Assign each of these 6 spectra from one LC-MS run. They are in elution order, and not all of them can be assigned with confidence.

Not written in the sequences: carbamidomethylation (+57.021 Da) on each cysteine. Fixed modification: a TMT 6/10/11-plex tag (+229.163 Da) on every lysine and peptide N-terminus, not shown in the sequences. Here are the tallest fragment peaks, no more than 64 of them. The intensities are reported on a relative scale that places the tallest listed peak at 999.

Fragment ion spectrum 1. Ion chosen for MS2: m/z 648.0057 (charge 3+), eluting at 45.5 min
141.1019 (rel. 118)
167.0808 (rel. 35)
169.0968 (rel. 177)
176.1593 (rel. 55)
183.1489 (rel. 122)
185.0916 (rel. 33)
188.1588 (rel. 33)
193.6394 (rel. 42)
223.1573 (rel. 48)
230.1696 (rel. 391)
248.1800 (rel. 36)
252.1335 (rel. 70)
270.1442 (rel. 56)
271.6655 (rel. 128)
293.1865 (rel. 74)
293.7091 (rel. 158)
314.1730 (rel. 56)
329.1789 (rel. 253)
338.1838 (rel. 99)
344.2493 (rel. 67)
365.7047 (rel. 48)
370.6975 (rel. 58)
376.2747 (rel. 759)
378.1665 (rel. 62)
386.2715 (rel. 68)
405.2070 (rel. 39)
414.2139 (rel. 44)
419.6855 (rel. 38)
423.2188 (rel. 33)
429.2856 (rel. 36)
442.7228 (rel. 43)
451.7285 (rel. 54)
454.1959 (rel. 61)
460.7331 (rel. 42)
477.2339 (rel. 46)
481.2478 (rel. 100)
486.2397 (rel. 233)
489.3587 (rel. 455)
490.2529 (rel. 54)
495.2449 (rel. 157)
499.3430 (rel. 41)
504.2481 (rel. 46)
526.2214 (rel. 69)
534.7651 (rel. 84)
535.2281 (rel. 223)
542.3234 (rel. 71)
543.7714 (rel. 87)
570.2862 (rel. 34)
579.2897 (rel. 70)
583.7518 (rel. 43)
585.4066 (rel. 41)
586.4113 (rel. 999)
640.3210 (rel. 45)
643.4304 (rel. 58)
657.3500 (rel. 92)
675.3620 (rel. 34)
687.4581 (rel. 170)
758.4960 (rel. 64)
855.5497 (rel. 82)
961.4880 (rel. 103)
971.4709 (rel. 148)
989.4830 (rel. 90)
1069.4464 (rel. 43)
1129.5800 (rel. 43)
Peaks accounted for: 376.2747 y1+ +K, 489.3587 y2+ +L, 586.4113 y3+ +P, 293.7091 y3++, 687.4581 y4+ +T, 758.4960 y5+ +A, 855.5497 y6+ +P, 386.2715 b1+ +R, 193.6394 b1++, 378.1665 b4++ +SS(+79.97)D, 542.3234 b3-H3PO4+, 271.6655 b3-H3PO4++, 657.3500 b4-H3PO4+, 329.1789 b4-H3PO4++, 419.6855 b5-H2O++, 423.2188 b6-H3PO4++, 451.7285 b7-H3PO4++, 989.4830 b8-H3PO4+, 1069.4464 b8-H2O+, 495.2449 b8-H3PO4++, 535.2281 b8-H2O++, 543.7714 b9-H3PO4++, 583.7518 b9-H2O++, 579.2897 b10-H3PO4++, 141.1019 internal PA-CO, 167.0808 internal SP-H2O, 169.0968 internal PA, 185.0916 internal SP, 252.1335 internal PAT-H2O, 270.1442 internal PAT, 230.1696 tag ion
Top hit: RSS(+79.97)DTSGSPATPLK
How sure: more likely than not
Next best: RS(+79.97)SDTSGSPATPLK (less likely)

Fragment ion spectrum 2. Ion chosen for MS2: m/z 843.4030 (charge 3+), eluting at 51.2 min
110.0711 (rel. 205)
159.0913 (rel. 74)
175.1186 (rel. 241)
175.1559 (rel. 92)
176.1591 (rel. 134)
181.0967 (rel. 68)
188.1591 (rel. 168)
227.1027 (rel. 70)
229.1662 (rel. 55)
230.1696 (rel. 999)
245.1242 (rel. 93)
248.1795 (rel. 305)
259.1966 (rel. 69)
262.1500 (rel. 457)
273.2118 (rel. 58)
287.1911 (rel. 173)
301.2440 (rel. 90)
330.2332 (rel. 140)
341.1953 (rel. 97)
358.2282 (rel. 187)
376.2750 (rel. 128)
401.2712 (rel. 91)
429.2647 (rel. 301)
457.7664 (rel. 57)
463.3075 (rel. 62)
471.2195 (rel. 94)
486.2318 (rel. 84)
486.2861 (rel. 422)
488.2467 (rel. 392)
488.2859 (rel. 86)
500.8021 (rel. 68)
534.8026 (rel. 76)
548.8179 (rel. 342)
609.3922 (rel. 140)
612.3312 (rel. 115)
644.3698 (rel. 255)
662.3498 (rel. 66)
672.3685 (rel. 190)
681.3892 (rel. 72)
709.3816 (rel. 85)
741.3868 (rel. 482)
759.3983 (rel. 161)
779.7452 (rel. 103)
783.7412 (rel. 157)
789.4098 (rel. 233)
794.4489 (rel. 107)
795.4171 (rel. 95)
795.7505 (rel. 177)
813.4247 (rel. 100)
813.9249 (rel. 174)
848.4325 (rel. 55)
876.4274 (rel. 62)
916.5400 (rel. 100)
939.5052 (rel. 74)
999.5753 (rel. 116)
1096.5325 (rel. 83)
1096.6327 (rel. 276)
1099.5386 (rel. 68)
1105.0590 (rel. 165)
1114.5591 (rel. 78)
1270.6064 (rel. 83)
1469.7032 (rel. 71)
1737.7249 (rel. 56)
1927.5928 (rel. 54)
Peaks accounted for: 175.1186 y1+ +R, 262.1500 y2+ +S, 488.2467 y4+ +PE, 916.5400 y6+ +AK, 287.1911 b1+ +G, 358.2282 b2+ +A, 429.2647 b3+ +A, 486.2861 b4+ +G, 672.3685 b5+ +W, 759.3983 b6+ +S, 245.1242 y2-NH3+, 471.2195 y4-NH3+, 999.5753 y7-CH4SO+, 1096.6327 y8-CH4SO+, 741.3868 b6-H2O+, 1099.5386 b10-H3PO4+, 1270.6064 b12-H3PO4+, 259.1966 a1+, 330.2332 a2+, 401.2712 a3+, 644.3698 a5+, 159.0913 imm W, 230.1696 tag ion
Top hit: GAAGWSPSS(+79.97)SGNPM(+15.99)AKPESR
How sure: less likely
Next best: GAAGWSPS(+79.97)SSGNPM(+15.99)AKPESR (less likely); GAAGWSPSSS(+79.97)GNPM(+15.99)AKPESR (less likely); GAAGWS(+79.97)PSSSGNPM(+15.99)AKPESR (less likely)

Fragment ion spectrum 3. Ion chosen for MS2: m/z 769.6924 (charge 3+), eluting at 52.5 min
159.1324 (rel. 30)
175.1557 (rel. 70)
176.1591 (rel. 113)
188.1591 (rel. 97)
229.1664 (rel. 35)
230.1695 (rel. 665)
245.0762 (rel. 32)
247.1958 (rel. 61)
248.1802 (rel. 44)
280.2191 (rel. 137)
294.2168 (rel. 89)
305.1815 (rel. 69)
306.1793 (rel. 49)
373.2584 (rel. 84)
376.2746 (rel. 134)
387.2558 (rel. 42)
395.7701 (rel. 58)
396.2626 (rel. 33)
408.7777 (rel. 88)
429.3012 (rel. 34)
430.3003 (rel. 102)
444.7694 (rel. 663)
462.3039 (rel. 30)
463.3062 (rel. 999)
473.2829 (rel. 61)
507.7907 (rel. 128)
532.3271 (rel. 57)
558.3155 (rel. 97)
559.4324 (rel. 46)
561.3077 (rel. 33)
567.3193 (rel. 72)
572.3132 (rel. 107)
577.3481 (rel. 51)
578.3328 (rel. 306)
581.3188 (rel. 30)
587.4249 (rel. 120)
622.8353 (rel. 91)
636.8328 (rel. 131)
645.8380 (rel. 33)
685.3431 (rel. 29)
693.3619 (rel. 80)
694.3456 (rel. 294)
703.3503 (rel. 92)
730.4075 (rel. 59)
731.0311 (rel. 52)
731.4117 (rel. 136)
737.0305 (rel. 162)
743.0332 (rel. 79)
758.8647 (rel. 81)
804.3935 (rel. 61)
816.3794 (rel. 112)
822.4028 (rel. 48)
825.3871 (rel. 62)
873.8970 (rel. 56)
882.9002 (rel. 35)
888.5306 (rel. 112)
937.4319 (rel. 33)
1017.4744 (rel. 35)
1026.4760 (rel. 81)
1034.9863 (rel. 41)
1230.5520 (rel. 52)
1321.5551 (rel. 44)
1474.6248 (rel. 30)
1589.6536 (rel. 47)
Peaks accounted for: 376.2746 y1+ +K, 463.3062 y2+ +S, 578.3328 y3+ +D, 587.4249 b1+ +K, 294.2168 b1++, 561.3077 y3-NH3+, 816.3794 b8-H3PO4++, 873.8970 b9-H3PO4++, 559.4324 a1+, 737.0305 parent-H3PO4+++, 230.1695 tag ion
Top hit: KYDY(+79.97)YYNT(+79.97)DSK
How sure: less likely
Next best: KYDYY(+79.97)YNT(+79.97)DSK (less likely); KYDYYY(+79.97)NT(+79.97)DSK (less likely); KYDY(+79.97)YY(+79.97)NTDSK (less likely)

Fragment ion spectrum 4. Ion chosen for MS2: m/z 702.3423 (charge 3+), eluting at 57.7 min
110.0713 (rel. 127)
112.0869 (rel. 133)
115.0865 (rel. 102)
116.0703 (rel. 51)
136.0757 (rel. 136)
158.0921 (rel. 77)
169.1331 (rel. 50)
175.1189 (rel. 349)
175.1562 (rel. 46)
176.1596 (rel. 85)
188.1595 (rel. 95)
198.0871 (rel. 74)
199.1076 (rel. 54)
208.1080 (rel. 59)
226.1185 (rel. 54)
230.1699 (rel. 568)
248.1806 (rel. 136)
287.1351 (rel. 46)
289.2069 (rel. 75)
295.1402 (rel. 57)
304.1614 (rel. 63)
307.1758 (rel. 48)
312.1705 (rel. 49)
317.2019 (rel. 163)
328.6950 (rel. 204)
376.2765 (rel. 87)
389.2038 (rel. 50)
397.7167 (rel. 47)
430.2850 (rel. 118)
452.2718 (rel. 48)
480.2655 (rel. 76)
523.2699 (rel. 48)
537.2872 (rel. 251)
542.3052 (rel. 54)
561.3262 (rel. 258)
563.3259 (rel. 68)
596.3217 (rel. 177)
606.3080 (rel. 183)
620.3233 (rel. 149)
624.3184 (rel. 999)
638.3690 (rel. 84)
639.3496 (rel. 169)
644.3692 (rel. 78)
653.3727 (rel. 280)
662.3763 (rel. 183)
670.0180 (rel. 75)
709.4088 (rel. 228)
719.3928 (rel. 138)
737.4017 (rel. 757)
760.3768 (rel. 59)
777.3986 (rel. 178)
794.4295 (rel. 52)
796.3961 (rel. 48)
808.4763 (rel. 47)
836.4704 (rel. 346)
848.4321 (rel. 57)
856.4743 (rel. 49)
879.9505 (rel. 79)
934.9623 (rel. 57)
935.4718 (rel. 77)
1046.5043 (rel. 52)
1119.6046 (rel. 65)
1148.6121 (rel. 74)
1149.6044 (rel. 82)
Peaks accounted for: 175.1189 y1+ +R, 304.1614 y2+ +E, 328.6950 y5++ +PVR, 317.2019 b1+ +S, 480.2655 b2+ +Y, 537.2872 b3+ +G, 624.3184 b4+ +S, 737.4017 b5+ +L, 836.4704 b6+ +V, 158.0921 y1-NH3+, 287.1351 y2-NH3+, 542.3052 y4-NH3+, 638.3690 y5-H2O+, 606.3080 b4-H2O+, 719.3928 b5-H2O+, 289.2069 a1+, 452.2718 a2+, 596.3217 a4+, 709.4088 a5+, 808.4763 a6+, 112.0869 imm R-NH3, 136.0757 imm Y, 230.1699 tag ion
Top hit: SYGSLVQSACS(+79.97)PVRER
How sure: highly likely
Next best: SYGSLVQS(+79.97)ACSPVRER (less likely)
Formula: C82[13C]4H143N25[15N]O31PS
Monoisotopic mass: 2103.9975 Da

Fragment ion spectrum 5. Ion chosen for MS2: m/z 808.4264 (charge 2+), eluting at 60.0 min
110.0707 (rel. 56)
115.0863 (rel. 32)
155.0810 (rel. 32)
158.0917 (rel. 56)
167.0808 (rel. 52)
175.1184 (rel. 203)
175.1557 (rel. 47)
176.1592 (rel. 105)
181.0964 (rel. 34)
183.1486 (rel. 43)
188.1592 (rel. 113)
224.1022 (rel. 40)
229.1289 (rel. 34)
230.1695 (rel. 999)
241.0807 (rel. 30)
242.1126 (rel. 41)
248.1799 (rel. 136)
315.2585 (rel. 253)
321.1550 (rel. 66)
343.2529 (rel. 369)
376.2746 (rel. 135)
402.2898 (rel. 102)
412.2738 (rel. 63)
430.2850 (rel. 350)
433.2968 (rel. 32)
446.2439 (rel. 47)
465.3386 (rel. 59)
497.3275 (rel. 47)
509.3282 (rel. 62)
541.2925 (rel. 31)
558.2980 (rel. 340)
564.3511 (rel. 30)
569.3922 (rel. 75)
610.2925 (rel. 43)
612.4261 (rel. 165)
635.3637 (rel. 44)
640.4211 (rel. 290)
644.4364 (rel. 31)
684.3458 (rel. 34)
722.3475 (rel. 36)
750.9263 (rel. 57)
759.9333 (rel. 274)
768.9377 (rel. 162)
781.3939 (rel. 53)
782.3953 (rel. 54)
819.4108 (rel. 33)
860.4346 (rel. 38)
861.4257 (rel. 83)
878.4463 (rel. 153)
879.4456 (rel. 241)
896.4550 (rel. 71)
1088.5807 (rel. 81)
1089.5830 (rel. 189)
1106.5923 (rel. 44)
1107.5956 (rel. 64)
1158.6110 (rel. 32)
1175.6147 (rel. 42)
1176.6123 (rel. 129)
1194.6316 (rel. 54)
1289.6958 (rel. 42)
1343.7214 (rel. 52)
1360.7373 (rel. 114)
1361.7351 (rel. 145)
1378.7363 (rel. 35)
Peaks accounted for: 175.1184 y1+ +R, 558.2980 y6+, 343.2529 b1+ +L, 430.2850 b2+ +S, 640.4211 b4+ +PL, 158.0917 y1-NH3+, 229.1289 y2-NH3+, 684.3458 y8-H3PO4+, 781.3939 y9-H3PO4+, 878.4463 y10-H3PO4+, 1088.5807 y12-H3PO4+, 1175.6147 y13-H3PO4+, 412.2738 b2-H2O+, 509.3282 b3-H2O+, 315.2585 a1+, 402.2898 a2+, 612.4261 a4+, 224.1022 internal PGS-H2O, 242.1126 internal PGS, 230.1695 tag ion
Top hit: LSPLPPGS(+79.97)PGSAAR
How sure: almost certain
Formula: C65[13C]4H116N18[15N]O23P
Monoisotopic mass: 1614.8334 Da

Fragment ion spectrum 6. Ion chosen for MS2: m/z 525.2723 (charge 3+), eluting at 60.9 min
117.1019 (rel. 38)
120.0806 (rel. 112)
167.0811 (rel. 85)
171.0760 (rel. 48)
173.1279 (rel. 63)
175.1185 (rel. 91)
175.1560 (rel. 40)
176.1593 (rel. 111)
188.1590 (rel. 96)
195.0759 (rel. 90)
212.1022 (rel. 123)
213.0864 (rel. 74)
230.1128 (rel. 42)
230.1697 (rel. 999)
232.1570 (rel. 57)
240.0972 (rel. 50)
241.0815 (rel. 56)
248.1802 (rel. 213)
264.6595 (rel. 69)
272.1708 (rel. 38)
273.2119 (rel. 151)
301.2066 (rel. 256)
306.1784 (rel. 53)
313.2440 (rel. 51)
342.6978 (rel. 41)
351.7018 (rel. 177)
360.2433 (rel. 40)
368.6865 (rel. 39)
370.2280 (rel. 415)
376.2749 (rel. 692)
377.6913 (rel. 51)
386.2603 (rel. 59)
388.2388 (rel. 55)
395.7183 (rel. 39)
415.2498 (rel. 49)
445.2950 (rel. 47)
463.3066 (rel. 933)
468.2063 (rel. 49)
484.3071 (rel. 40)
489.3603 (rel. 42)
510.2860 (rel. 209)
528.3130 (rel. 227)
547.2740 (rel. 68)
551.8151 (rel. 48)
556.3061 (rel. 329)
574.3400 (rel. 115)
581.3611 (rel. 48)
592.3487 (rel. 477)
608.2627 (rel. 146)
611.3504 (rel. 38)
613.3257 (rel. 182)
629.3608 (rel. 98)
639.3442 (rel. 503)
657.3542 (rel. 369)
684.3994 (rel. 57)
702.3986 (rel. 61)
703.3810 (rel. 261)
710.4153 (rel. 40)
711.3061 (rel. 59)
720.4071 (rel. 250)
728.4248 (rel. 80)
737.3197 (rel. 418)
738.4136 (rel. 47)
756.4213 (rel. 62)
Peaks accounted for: 376.2749 y1+ +K, 463.3066 y2+ +S, 232.1570 y2++, 592.3487 y3+ +E, 720.4071 y4+ +Q, 301.2066 b1+ +A, 468.2063 b2+ +S(+79.97), 445.2950 y2-H2O+, 574.3400 y3-H2O+, 702.3986 y4-H2O+, 703.3810 y4-NH3+, 351.7018 y4-H2O++, 370.2280 b2-H3PO4+, 556.3061 b3-H3PO4+, 657.3542 b4-H3PO4+, 737.3197 b4-H2O+, 756.4213 b5-H3PO4+, 273.2119 a1+, 230.1697 tag ion
Top hit: AS(+79.97)WTVQESK
How sure: almost certain
Formula: C61[13C]8H111N14[15N]2O23P
Monoisotopic mass: 1572.7955 Da

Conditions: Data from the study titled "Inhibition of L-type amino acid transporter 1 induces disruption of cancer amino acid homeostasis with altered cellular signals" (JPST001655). Sample from Homo sapiens. Sample conditions: material: biliary tract cancer cells; strain: KKU-100; time: 30 min; extract: Fe(III)-IMAC phosphopeptide enrichment. Proteins were cut into peptides with trypsin. Instrument | Q Exactive.